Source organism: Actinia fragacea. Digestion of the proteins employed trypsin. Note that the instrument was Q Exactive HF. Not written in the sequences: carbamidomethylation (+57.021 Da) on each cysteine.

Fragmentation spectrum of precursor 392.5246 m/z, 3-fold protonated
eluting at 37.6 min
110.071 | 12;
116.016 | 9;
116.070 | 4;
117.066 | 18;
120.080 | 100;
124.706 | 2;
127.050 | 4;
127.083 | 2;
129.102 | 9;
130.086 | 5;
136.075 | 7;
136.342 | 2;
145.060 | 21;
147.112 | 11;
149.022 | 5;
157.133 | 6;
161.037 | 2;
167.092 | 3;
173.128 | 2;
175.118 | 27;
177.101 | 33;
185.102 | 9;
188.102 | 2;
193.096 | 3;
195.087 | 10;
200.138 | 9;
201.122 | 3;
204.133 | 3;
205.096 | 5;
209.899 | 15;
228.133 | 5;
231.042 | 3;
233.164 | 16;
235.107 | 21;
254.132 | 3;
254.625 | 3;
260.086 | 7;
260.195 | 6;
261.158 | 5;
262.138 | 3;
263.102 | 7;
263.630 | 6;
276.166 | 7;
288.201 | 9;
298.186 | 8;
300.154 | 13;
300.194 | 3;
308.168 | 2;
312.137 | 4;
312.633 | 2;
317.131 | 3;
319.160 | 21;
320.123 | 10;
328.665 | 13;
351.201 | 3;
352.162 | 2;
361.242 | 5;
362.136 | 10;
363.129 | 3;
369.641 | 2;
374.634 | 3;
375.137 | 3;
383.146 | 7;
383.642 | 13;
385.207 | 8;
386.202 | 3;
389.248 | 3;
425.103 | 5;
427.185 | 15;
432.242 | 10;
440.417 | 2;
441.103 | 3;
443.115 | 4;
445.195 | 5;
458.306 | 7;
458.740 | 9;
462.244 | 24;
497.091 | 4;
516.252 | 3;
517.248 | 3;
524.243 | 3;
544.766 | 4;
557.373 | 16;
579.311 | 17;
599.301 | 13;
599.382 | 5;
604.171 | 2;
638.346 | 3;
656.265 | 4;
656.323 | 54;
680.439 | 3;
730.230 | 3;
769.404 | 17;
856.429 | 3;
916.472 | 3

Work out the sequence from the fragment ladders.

The precursor at m/z 392.5246 with charge 3+ has a neutral mass of 1174.552 Da.

The y series goes from the C-terminus, and its starting value is water plus a proton (19.018):
y1 175.118: +156.100 = R
y2 276.166: +101.048 = T
y3 462.244: +186.078 = W
y4 599.301: +137.057 = H
y5 656.323: +57.022 = G
y6 769.404: +113.081 = L/I
y7 916.472: +147.068 = F
Last y -> MH+ (whole peptide): 259.09 = a gap that could be C(+57.02) + V, or M + Q

Take a proton (1.007) as the start and read the b series from the N-terminus:
b2 145.060: +144.053 = a gap that could be G + S
b3 260.086: +115.026 = D

The steps fix {144.053}DFLGHWTR, where a mass stands for residues that they leave open. L stands for leucine or isoleucine, which have the same mass.

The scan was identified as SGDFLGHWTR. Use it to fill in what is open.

The gap of 144.053 is SG, calculated 144.053.
The whole peptide comes to 1174.552 Da, against 1174.552 measured.

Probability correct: 99%
Peak assignments:
H immonium	110.071
a(2)	117.066
F immonium	120.080
b(2)-H2O	127.050
b(2)	145.060
internal GH-CO	167.092
y(1)	175.118
internal GH	195.087
internal FL-CO	233.164
internal DF-CO	235.107
b(3)	260.086
internal FL	261.158
internal DF	263.102
y(2)	276.166
y(4)^2	300.154
internal LGH	308.168
internal GDF	320.123
y(5)^2	328.665
y(6)^2	385.207
y(7)^2	458.740
y(3)	462.244
y(8)^2	516.252
y(9)^2	544.766
y(4)	599.301
y(5)	656.323
y(6)	769.404
y(7)	916.472